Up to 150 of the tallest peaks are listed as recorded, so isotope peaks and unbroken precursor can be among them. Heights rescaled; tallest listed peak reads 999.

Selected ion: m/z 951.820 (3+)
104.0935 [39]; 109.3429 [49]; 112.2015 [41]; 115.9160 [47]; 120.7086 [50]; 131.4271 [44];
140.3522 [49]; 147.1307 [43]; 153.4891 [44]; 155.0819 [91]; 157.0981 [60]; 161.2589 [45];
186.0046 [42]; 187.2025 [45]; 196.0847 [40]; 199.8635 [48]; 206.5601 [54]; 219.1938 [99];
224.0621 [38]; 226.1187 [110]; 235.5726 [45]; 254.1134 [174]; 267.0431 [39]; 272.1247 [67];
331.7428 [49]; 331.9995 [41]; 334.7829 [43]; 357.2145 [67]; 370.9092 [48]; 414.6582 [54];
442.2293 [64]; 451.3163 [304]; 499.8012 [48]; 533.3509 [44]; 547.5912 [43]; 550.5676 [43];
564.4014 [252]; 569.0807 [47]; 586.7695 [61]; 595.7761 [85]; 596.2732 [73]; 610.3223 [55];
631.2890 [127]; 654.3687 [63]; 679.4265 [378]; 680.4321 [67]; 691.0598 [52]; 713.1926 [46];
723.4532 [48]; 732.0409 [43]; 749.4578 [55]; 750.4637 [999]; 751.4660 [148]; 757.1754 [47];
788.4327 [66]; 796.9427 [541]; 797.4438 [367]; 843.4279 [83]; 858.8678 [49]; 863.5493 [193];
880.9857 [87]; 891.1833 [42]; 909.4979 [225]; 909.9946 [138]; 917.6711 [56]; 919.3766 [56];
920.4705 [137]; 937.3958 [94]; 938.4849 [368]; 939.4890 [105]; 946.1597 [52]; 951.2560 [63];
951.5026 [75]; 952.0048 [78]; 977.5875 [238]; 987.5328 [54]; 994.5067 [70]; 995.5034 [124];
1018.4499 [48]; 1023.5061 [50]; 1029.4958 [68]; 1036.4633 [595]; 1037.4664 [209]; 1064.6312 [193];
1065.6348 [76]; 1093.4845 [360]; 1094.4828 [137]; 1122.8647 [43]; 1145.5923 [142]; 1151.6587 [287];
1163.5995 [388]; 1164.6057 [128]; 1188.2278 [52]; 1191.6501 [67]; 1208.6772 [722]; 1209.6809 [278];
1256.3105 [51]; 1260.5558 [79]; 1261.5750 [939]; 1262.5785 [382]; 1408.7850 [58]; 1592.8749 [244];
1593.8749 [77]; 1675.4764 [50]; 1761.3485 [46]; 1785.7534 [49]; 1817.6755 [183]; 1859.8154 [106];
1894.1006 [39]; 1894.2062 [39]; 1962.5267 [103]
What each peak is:
y1 +K[+304.2054]	451.3163
y2 +L	564.4014
y3 +D	679.4265
y4 +A	750.4637
y5 +I	863.5493
y6 +N	977.5875
y7 +S	1064.6312
y8 +S	1151.6587
y9 +G	1208.6772
y11 +SI	1408.7850
y13 +PS	1592.8749
y13(2+)	796.9427
y15(2+) +PA	880.9857
y16(2+) +G	909.4979
y18(2+) +GV	987.5328
b6	937.3958
b7 +V	1036.4633
b8 +G	1093.4845
b10 +PA	1261.5750
y9-17	1191.6501
y13-17(2+)	788.4327
b6-18	919.3766
b7-98	938.4849
b7-18	1018.4499
b8-98	995.5034
b10-98	1163.5995
int GP	155.0819
int GV	157.0981
int GPA	226.1187
int PSS-18	254.1134
int PSS	272.1247
int PSSIG	442.2293
y3 M+1	680.4321
y4 M+1	751.4660
y13(2+) M+1	797.4438
y16(2+) M+1	909.9946
b7-98 M+1	939.4890
b7 M+1	1037.4664
y7 M+1	1065.6348
b8 M+1	1094.4828
b10-98 M+1	1164.6057
y9 M+1	1209.6809
b10 M+1	1262.5785
y13 M+1	1593.8749
Candidates:
1. [+304.2054]-SSFS[+79.9663]SGVGPAPSSIGSSNIADLK[+304.2054], 60%
2. [+304.2054]-SS[+79.9663]FSSGVGPAPSSIGSSNIADLK[+304.2054], 20%
3. [+304.2054]-SSFSS[+79.9663]GVGPAPSSIGSSNIADLK[+304.2054], 15%
Measured neutral mass: 2852.438 Da

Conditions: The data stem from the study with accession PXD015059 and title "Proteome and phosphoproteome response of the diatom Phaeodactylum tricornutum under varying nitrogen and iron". Source organism: Phaeodactylum tricornutum. Instrument | LTQ Orbitrap Velos.